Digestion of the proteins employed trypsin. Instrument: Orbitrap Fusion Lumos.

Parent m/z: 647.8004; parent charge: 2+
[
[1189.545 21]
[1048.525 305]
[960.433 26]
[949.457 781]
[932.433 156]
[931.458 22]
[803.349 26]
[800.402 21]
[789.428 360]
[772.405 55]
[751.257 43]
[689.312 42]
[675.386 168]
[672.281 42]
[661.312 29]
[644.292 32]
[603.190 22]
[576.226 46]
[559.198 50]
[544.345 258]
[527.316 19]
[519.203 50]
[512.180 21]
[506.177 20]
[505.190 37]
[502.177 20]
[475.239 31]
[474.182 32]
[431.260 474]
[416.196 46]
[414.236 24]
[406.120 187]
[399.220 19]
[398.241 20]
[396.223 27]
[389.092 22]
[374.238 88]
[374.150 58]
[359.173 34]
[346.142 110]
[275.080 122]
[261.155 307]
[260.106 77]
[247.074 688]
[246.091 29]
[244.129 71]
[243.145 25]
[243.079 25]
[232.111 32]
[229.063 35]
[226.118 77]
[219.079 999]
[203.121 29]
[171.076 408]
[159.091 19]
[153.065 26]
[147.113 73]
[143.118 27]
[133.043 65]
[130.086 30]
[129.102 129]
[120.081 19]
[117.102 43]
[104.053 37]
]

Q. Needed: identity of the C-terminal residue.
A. Lysine, written K.

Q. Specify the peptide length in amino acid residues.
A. It contains 11 residues.

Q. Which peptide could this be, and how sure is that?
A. DMVC(+57.02)NMLGLNK
Reliability: very strong
Alternative assignments: none in contention

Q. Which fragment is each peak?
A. a2 = 219.079, y8 = 949.457, b2 = 247.074, y4 = 431.260, y7 = 789.428, y2 = 261.155, y9 = 1048.525, y5 = 544.345, int(C(+57.02)NM) = 406.120, y6 = 675.386, y8-NH3 = 932.433, y1-H2O = 129.102, int(C(+57.02)N) = 275.080, b3 = 346.142, y3 = 374.238, int(VC(+57.02)) = 260.106, y1 = 147.113, y2-NH3 = 244.129, Imm-C(cam) = 133.043, int(VC(+57.02)N) = 374.150, y7-NH3 = 772.405, int(C(+57.02)NML) = 519.203, int(NMLG) = 416.196, b6 = 751.257, Imm-M = 104.053, int(MVC(+57.02)N) = 505.190, b2-H2O = 229.063, int(NML) = 359.173, int(VC(+57.02)-CO) = 232.111, y1-NH3 = 130.086, int(NM) = 246.091, y2-H2O = 243.145, y4-NH3 = 414.236, b5-NH3 = 603.190, int(LGLN) = 398.241, b4 = 506.177, y5-NH3 = 527.316

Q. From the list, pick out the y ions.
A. y1, y2, y3, y4, y5, y6, y7, y8 and y9.

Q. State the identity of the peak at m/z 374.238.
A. That peak, m/z 374.238, is y3: the last 3 residues (LNK), charge 1+.